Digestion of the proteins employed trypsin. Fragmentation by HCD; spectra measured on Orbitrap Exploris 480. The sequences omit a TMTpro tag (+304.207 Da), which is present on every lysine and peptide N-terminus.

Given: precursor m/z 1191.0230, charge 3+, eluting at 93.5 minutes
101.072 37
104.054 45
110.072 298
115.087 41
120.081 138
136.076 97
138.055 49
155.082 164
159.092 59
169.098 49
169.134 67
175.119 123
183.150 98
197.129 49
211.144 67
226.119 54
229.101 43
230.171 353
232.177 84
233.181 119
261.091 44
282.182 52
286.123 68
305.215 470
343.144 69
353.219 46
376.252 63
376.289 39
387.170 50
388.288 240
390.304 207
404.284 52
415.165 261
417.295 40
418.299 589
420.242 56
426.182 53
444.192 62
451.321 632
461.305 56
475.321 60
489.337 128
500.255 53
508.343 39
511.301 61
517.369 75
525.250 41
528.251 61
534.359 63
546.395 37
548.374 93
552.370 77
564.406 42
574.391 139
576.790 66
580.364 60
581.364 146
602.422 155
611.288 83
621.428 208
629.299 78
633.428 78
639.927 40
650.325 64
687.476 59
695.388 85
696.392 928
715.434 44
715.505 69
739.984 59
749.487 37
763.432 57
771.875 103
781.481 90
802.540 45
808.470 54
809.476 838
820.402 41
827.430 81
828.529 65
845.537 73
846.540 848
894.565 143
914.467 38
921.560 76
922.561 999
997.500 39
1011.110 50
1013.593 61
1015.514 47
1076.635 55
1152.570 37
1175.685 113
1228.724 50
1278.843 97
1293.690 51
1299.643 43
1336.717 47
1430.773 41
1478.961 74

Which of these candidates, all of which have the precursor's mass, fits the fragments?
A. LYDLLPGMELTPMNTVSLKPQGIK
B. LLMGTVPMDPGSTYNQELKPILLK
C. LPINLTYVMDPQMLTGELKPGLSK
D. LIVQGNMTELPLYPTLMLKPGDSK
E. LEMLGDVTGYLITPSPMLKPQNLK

LYDLLPGMELTPMNTVSLKPQGIK (A).

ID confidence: 0.99
Marked peaks: 922.561 [b5]; 696.392 [b3]; 846.540 [y5]; 809.476 [b4]; 451.321 [y1]; 418.299 [b1]; 305.215 [whole tag]; 415.165 [internal-PGME]; 621.428 [y3]; 390.304 [a1]; 155.082 [internal-PG]; 581.364 [b2]; 894.565 [a5]; 183.150 [internal-LP-CO]; 1278.843 [y6]; 136.076 [imm(Y)]; 781.481 [a4]; 629.299 [internal-PGMELT]; 633.428 [internal-SLK]; 1478.961 [y8]; 343.144 [internal-PMN]; 286.123 [internal-PGM]; 211.144 [internal-LP]; 444.192 [internal-TPMN]; 528.251 [internal-PGMEL]; 739.984 [y8²⁺]; 1076.635 [b7]; 226.119 [internal-PQ]; 1011.110 [y13²⁺]; 1336.717 [b9]; 104.054 [imm(M)]; 261.091 [internal-ME]; 229.101 [internal-PM]; 564.406 [y2]; 639.927 [y6²⁺]; 749.487 [y4]; 101.072 [imm(Q)]; 546.395 [y2-H2O]